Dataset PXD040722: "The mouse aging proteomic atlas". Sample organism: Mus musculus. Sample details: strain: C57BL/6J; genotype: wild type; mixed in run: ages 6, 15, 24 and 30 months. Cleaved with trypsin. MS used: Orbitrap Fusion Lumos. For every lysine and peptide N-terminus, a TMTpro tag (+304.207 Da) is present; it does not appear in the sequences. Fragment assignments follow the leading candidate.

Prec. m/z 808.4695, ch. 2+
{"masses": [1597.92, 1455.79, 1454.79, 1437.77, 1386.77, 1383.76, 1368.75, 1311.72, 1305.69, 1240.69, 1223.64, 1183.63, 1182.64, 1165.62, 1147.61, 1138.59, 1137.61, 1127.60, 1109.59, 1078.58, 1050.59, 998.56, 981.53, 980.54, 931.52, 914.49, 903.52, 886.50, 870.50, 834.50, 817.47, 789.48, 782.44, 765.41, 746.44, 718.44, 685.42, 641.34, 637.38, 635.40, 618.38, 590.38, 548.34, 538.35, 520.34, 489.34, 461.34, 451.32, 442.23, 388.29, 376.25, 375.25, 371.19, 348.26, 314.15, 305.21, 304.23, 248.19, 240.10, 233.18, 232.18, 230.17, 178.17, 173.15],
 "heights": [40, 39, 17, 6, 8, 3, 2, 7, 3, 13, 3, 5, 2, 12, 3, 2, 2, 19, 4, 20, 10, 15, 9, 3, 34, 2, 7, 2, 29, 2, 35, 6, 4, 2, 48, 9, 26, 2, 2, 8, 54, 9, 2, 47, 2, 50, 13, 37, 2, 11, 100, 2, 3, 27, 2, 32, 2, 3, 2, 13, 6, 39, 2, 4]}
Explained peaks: {"451.32": "y1 +K", "538.35": "y2 +S", "685.42": "y3 +F", "870.50": "y5 +AN", "998.56": "y6 +Q", "1127.60": "y7 +E", "1240.69": "y8 +I", "376.25": "b1 +A", "489.34": "b2 +I", "618.38": "b3 +E", "746.44": "b4 +Q", "817.47": "b5 +A", "931.52": "b6 +N", "1078.58": "b7 +F", "1165.62": "b8 +S", "520.34": "y2-H2O", "782.44": "y4-NH3", "981.53": "y6-NH3", "1109.59": "y7-H2O", "914.49": "b6-NH3", "1147.61": "b8-H2O", "348.26": "a1", "461.34": "a2", "590.38": "a3", "718.44": "a4", "789.48": "a5", "903.52": "a6", "1050.59": "a7", "314.15": "int QAN", "371.19": "int IEQ", "442.23": "int IEQA", "305.21": "whole tag"}
Assignment: AIEQANFSK, 99%
Modifications: only the fixed ones; Mass error: +1.1 ppm; Matched intensity: 74%; Cleavages seen: 8 of 8; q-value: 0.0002; Neutral mass: 1614.924 Da